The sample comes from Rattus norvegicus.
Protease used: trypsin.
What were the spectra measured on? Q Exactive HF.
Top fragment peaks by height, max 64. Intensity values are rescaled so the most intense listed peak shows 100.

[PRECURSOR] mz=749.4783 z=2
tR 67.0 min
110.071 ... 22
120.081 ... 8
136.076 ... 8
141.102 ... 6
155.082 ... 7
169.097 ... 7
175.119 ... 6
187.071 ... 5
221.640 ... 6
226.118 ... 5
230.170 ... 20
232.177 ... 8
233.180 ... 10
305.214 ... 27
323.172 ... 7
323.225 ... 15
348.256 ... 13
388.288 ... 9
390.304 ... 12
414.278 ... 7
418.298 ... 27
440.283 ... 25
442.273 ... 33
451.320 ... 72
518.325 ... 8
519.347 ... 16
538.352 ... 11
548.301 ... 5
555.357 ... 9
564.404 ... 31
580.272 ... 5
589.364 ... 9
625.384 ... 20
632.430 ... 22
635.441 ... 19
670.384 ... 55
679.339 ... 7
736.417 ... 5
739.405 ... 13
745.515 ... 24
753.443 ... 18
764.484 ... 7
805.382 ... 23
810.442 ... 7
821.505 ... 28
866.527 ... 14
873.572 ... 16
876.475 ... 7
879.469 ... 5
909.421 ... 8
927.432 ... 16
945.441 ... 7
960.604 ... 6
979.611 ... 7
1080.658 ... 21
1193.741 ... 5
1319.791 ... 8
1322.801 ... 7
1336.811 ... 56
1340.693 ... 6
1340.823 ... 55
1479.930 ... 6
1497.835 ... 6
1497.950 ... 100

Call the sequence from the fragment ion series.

The precursor has m/z 749.4783 and charge 2+, which gives a neutral mass of 1496.942 Da.

y ladder from the C-terminus, baseline water + proton = 19.018:
y1 451.320: +432.302 = K(+304.21)
y2 538.352: +87.032 = S
y3 625.384: +87.032 = S
y4 753.443: +128.059 = Q
y5 866.527: +113.084 = L/I
y6 979.611: +113.084 = L/I
y7 1080.658: +101.047 = T
Going from the last y ion to the whole peptide (MH+): 417.29 = L/I with the terminal +304.21

We read the b series from the N-terminus, starting from a proton (1.007):
b1 418.298: +417.291 = L/I with the terminal +304.21
b2 519.347: +101.049 = T
b3 632.430: +113.083 = L/I
b4 745.515: +113.085 = L/I
b5 873.572: +128.057 = Q
b6 960.604: +87.032 = S
How far from the last b ion to MH+ minus water? 519.33 = a mass that would fit K(+304.21) + S

For the matched peptide, (+304.21)-ITLLQSSK(+304.21), the calculated mass is 1496.942 Da. The ladders do not distinguish L from I.

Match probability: 0.99
Explained peaks: [(1497.95, "precursor"), (451.32, "y1"), (305.21, "intact tag"), (418.30, "b1"), (745.52, "b4"), (632.43, "b3"), (1080.66, "y7"), (625.38, "y3"), (753.44, "y4"), (519.35, "b2"), (873.57, "b5"), (866.53, "y5"), (390.30, "a1"), (538.35, "y2"), (979.61, "y6"), (960.60, "b6"), (736.42, "y4-NH3")]